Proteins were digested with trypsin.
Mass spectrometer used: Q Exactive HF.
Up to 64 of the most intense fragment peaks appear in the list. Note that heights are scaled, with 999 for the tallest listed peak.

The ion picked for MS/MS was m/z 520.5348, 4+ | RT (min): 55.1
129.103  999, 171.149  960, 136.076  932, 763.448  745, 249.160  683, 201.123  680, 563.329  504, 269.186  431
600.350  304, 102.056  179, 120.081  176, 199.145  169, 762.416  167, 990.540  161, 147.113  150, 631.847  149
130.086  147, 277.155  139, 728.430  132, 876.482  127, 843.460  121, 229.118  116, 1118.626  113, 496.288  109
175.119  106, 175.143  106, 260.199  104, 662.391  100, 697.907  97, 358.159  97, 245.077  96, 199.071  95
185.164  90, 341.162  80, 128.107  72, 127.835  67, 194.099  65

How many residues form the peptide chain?
Peptide length = 17 residues.

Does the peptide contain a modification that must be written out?
Modifications to report: none.

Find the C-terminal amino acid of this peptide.
Lysine, i.e. K.

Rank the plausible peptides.
VVEDIEYLKFDKGPWLK, 0.99

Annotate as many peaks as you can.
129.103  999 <y1-18>, 171.149  960 <a2>, 136.076  932 <imm Y>, 763.448  745 <n/a>, 249.160  683 <n/a>, 201.123  680 <n/a>, 563.329  504 <n/a>, 269.186  431 <n/a>
600.350  304 <y5>, 102.056  179 <imm E>, 120.081  176 <imm F>, 199.145  169 <b2>, 762.416  167 <y12^2>, 990.540  161 <y8>, 147.113  150 <y1>, 631.847  149 <n/a>
130.086  147 <y1-17>, 277.155  139 <n/a>, 728.430  132 <n/a>, 876.482  127 <y14^2>, 843.460  121 <y7>, 229.118  116 <n/a>, 1118.626  113 <y9>, 496.288  109 <n/a>
175.119  106 <n/a>, 175.143  106 <n/a>, 260.199  104 <y2>, 662.391  100 <n/a>, 697.907  97 <y11^2>, 358.159  97 <int EDI>, 245.077  96 <n/a>, 199.071  95 <n/a>
185.164  90 <n/a>, 341.162  80 <int GPW>, 128.107  72 <n/a>, 127.835  67 <n/a>, 194.099  65 <n/a>